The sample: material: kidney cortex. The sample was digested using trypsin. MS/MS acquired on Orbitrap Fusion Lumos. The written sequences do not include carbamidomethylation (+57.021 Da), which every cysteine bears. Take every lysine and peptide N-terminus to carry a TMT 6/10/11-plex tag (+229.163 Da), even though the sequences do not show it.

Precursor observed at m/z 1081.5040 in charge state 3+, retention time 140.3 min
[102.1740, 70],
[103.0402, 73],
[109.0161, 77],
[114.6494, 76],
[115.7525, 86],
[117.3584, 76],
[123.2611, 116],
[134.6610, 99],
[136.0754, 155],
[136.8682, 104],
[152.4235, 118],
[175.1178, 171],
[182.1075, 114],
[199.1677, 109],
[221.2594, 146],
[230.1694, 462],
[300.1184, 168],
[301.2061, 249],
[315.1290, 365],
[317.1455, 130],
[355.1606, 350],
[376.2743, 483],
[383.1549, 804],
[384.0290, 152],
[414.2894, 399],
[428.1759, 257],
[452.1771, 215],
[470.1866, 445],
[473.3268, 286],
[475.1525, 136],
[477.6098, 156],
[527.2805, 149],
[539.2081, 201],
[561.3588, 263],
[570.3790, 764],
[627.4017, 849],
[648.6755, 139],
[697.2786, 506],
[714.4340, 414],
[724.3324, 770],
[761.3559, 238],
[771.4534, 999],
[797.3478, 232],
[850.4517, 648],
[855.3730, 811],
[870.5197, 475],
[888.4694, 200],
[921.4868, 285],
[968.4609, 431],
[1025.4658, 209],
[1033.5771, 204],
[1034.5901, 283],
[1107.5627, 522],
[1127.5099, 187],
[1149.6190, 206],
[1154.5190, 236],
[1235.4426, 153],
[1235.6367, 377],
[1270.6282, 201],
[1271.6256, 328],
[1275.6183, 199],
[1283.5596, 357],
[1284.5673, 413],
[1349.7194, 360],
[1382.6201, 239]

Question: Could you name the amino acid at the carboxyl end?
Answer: Arginine, i.e. R.

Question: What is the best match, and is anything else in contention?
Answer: SYEDMIGEEVPSDQYYWAPLAQHER, very high, 99%

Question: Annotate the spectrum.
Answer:
m/z 136.0754: immonium Y
m/z 175.1178: y1
m/z 230.1694: tag ion
m/z 300.1184: internal PSD
m/z 428.1759: internal PSDQ
m/z 724.3324: b4
m/z 850.4517: y7
m/z 855.3730: b5
m/z 921.4868: y8
m/z 968.4609: b6
m/z 1025.4658: b7
m/z 1107.5627: y9
m/z 1154.5190: b8
m/z 1270.6282: y10
m/z 1283.5596: b9
m/z 1284.5673: b9 M+1
m/z 1382.6201: b10

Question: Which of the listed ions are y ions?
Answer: y1, y7, y8, y9 and y10.

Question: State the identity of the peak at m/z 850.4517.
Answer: m/z 850.4517: y7, the last 7 residues (PLAQHER), charge 1+.

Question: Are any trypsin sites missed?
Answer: No, none.

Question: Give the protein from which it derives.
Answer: Catenin delta 1 (CTNND1, A0ABI8A0H2), residues 320 to 344.